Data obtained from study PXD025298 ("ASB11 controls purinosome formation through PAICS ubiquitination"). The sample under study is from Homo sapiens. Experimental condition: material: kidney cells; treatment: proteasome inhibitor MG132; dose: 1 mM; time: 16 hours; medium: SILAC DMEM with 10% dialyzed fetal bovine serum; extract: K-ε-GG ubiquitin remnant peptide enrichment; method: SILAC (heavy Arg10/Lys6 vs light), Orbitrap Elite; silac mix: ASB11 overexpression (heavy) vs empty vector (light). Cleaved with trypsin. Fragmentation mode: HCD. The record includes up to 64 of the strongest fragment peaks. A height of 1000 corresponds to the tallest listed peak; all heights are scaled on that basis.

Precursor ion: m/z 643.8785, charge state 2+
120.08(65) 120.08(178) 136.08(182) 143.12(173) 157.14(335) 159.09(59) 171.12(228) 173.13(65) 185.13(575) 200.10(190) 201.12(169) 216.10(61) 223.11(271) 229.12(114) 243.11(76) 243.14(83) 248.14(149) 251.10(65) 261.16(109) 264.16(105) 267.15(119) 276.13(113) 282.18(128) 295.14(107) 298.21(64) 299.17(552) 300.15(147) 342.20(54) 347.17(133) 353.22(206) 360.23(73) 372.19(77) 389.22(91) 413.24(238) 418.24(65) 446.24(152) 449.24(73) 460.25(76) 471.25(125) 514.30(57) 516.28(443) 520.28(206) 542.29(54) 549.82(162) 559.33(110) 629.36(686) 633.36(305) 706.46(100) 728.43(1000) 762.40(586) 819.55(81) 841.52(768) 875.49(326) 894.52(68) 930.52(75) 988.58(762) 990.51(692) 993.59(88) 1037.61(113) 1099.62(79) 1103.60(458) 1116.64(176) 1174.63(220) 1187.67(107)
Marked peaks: [(282.18, "y2"), (353.22, "y3"), (516.28, "y4"), (629.36, "y5"), (728.43, "y6"), (841.52, "y7"), (988.58, "y8"), (1116.64, "y9"), (1187.67, "y10"), (299.17, "b3"), (446.24, "b4"), (559.33, "b5"), (1099.62, "y9-NH3"), (418.24, "a4"), (200.10, "internal AQ"), (248.14, "internal QF-CO"), (261.16, "internal FL"), (276.13, "internal QF"), (347.17, "internal AQF"), (360.23, "internal FLV"), (389.22, "internal QFL"), (460.25, "internal AQFL")]
Best match: VAQFLVIYAPR(+10)
Confidence: very high, 99%
Other contenders: n/a
Mods: a heavy SILAC label on R11
Elemental formula: C56[13C]6H97N11[15N]4O14
Calculated mass: 1285.7422 Da
Precursor error: +0.2 ppm
Matched intensity: 45%
Species: Homo sapiens
Observed mass: 1285.742 Da
Order not fixed by the main ion series: P10-R11